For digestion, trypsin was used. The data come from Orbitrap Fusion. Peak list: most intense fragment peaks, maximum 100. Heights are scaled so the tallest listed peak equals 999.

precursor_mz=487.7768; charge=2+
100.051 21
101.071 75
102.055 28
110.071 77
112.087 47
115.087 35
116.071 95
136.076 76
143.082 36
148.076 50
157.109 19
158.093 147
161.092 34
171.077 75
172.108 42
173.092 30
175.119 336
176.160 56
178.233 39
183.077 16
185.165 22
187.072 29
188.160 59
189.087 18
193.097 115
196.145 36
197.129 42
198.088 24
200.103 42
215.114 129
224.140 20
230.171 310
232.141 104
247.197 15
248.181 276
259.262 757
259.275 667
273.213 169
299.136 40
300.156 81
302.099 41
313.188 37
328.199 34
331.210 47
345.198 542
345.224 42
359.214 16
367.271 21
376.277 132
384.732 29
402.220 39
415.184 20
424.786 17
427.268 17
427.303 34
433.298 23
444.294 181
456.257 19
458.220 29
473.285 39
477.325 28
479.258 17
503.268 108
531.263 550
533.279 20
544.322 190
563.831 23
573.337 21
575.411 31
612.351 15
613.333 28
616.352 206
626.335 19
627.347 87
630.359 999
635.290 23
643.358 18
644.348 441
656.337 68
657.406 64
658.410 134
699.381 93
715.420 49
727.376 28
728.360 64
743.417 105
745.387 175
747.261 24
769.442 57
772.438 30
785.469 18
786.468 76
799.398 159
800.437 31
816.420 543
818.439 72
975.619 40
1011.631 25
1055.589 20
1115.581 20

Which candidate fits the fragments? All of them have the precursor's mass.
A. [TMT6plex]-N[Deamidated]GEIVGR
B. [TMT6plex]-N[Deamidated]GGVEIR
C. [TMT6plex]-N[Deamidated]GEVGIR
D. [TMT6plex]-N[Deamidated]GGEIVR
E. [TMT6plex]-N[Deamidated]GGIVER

The answer is A. The b and y ions that match come to 12 for A, 6 for B, 9 for C, 6 for D and 6 for E.

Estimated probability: 0.99
Fragment assignments: 175.119 [y1 +R]; 232.141 [y2 +G]; 331.210 [y3 +V]; 444.294 [y4 +I]; 573.337 [y5 +E]; 630.359 [y6 +G]; 345.198 [b1 +[TMT6plex]-N[Deamidated]]; 402.220 [b2 +G]; 531.263 [b3 +E]; 644.348 [b4 +I]; 743.417 [b5 +V]; 800.437 [b6 +G]; 157.109 [y1-H2O]; 158.093 [y1-NH3]; 215.114 [y2-NH3]; 427.268 [y4-NH3]; 612.351 [y6-H2O]; 613.333 [y6-NH3]; 626.335 [b4-H2O]; 503.268 [a3]; 616.352 [a4]; 715.420 [a5]; 772.438 [a6]; 300.156 [int(GEI)]; 102.055 [immonium E]; 112.087 [immonium R-NH3]; 230.171 [tag ion]